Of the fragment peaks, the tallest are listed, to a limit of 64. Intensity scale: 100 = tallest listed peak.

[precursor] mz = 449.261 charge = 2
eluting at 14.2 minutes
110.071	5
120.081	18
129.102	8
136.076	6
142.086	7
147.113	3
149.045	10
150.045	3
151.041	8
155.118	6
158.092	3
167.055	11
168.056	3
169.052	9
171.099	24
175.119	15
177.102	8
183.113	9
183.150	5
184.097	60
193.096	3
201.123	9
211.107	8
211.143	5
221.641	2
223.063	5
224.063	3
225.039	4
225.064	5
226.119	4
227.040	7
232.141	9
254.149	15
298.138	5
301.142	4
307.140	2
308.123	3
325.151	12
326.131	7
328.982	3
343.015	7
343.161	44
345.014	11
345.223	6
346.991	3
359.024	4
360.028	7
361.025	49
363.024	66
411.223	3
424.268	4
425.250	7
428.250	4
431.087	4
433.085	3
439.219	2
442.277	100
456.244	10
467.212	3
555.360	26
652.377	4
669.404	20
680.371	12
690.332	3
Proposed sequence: K[+100.0160]NIPLGR (99%)
Calculated monoisotopic mass: 896.5080 Da
Cleavages seen: 6 of 6
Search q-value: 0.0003
Protein: 3-oxoacyl-[acyl-carrier-protein] reductase (Cbr4, Q91VT4)
Position in protein: 195-201
Precursor neutral mass: 896.507 Da
Order not fixed by the main ion series: none
Fragment assignments: 158.09 is y1-NH3; 175.12 is y1; 201.12 is a1; 221.64 is y4 2+; 232.14 is y2; 325.15 is b2-H2O; 326.13 is b2-NH3; 343.16 is b2; 345.22 is y3; 424.27 is y4-H2O; 425.25 is y4-NH3; 428.25 is a3; 439.22 is b3-NH3; 442.28 is y4; 456.24 is b3; 555.36 is y5; 652.38 is y6-NH3; 669.40 is y6

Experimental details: The sample was taken from Mus musculus. Conditions of this sample: strain: C57BL/6; material: brain tissue; treatment: sham (saline injection); time: 3 days after surgery; extract: succinyllysine-enriched peptides. The protein sample was treated with trypsin for digestion. MS2 spectra: HCD, acquired on Q Exactive HF.